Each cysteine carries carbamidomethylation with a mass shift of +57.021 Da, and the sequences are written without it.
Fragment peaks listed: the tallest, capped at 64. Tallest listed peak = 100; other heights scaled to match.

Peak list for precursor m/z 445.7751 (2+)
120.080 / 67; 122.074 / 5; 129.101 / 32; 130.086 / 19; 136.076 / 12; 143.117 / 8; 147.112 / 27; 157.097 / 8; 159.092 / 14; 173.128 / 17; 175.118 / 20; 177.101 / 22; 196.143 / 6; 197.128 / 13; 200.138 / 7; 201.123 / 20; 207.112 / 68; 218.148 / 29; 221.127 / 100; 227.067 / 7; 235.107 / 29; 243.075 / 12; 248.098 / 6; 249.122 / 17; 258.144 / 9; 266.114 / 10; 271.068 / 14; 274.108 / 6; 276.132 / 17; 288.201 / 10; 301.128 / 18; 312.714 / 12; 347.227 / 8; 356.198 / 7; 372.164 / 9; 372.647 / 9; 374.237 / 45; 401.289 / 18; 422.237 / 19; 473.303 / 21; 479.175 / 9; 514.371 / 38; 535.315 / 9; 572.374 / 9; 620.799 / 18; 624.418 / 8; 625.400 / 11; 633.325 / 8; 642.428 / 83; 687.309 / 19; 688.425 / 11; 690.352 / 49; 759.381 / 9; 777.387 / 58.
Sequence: TFQILLR
Conf.: secure, 99%
Formula: C42H71N11O10; Calculated mass: 889.5385 Da; Matched intensity: 32%; Protein match: Protein zer-1 homolog (gadr-6, Q9XTS0); Protein's organism: Caenorhabditis elegans; Precursor neutral mass: 889.536 Da
Assignments:
m/z 120.08: imm(F)
m/z 175.12: y1
m/z 221.13: a2
m/z 249.12: b2
m/z 288.20: y2
m/z 401.29: y3
m/z 514.37: y4
m/z 625.40: y5-NH3
m/z 642.43: y5

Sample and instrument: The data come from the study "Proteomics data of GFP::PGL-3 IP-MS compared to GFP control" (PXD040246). Organism(s): Caenorhabditis elegans. Recorded for this sample: material: embryos; treatment: heat stress (26 °C); extract: GFP-Trap immunoprecipitation. Digestion of the proteins employed trypsin. Instrument: Orbitrap Exploris 480, HCD.